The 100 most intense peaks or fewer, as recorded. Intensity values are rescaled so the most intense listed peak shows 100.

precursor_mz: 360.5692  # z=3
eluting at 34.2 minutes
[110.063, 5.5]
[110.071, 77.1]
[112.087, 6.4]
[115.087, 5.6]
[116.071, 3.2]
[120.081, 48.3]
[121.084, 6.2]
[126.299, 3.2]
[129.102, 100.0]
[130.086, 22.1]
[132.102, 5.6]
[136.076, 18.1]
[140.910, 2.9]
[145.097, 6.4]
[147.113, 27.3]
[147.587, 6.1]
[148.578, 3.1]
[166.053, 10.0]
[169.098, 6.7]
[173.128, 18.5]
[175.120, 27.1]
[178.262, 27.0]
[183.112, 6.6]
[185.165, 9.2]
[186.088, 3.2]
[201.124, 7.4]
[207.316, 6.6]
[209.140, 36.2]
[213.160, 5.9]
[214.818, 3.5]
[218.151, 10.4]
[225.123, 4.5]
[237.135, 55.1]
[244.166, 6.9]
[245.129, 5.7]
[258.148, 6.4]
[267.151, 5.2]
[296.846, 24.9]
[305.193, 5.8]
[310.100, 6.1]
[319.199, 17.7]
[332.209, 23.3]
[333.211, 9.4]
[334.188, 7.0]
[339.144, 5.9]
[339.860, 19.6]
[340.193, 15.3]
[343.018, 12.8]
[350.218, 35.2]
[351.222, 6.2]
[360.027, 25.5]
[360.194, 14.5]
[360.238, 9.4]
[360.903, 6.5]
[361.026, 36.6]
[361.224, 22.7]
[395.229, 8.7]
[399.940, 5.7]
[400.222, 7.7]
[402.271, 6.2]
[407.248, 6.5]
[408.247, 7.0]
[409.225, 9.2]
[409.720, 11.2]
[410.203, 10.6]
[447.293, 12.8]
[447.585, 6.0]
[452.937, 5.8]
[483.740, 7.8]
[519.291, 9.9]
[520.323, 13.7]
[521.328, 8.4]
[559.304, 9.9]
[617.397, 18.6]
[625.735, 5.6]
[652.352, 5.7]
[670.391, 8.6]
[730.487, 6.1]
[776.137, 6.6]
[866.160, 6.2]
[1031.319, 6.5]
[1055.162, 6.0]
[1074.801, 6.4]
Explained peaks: y1 147.113, y2 218.151, y3 319.199, y4 447.293, y6 617.397, y7 730.487, y7^3+ 244.166, b2 237.135, b3 350.218, b5 520.323, y1-H2O 129.102, y1-NH3 130.086, y2-NH3 201.124, b3-H2O 332.209, a2 209.140, imm. H 110.071, b3-H2O iso1 333.211, b3 iso1 351.222, b5 iso1 521.328
First choice: HVIIGLKTAK (0.99)
Modified residues: none
Precursor mass error: -0.5 ppm
Protein match: RuvB-like 1 (RUVBL1, Q9Y265)
Location: 156-165
Protein's organism: Homo sapiens
Measured neutral mass: 1078.686 Da
Stretches of unproven order: H1-V2

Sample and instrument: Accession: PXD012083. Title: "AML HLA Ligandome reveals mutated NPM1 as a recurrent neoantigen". The material is from Homo sapiens. The sample: clinical group: acute myeloid leukemia; extract: HLA-bound peptides (immunoprecipitation). The peptides went into the measurement without being digested by a protease. MS2 fragmentation method: HCD.